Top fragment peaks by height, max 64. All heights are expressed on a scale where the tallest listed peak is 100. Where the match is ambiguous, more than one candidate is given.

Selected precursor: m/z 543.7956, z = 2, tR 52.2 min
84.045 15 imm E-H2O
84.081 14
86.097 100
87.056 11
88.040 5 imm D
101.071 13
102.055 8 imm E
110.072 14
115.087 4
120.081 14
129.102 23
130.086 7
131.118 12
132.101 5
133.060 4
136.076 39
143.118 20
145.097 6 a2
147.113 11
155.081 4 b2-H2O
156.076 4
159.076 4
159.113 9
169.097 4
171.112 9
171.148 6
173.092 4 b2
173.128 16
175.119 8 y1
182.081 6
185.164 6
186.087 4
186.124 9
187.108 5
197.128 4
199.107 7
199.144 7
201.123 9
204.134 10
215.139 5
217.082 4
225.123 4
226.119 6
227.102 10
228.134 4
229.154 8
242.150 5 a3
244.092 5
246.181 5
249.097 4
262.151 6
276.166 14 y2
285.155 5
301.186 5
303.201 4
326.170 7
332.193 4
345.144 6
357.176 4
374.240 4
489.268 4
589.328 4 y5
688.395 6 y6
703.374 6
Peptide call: TAPEVVVDTR (80%)

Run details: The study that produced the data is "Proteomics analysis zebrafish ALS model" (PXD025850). Species: Danio rerio. Experimental condition: material: whole larvae; time: 6 days post fertilization. The protein sample was treated with trypsin for digestion. Run on Q Exactive.